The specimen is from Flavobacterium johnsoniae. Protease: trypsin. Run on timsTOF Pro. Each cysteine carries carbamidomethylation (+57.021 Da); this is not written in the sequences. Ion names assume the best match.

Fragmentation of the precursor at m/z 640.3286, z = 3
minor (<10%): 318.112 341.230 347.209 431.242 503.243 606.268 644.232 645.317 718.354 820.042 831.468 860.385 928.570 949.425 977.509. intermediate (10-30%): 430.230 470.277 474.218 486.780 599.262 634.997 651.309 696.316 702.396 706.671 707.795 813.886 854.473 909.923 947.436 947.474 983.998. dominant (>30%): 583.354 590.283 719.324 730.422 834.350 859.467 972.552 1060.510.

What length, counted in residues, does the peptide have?
Peptide length = 17 residues.

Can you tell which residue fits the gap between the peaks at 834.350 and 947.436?
A residue mass of 113.084, that of leucine or isoleucine (L/I), matches the observed gap of 113.086.

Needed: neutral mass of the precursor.
1917.964 Da, obtained as 3 × (m/z − 1.00728).

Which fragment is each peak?
590.28 = y6; 719.32 = y7 +E; 834.35 = y8 +D; 947.44 = y9 +I; 474.22 = y9(2+); 1060.51 = y10 +L; 341.23 = b3 +RAL; 470.28 = b4 +E; 583.35 = b5 +L; 730.42 = b6 +F; 859.47 = b7 +E; 430.23 = b7(2+); 972.55 = b8 +L; 486.78 = b8(2+); 831.47 = a7

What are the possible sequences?
RALELFELIDEN[+0.9840]EAAGK
Est. probability: 90%

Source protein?
Ferritin (SAMN05444388_109126, A0A1M5S586), residues 145 to 161.

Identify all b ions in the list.
b3, b4, b5, b6, b7 and b8.

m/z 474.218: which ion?
Ion: y9(2+). m/z: 474.218. Corresponds to the last 9 residues (IDENEAAGK), charge 2+.

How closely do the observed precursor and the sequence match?
The m/z should be 640.3301 in theory, so the error is -2.3 ppm.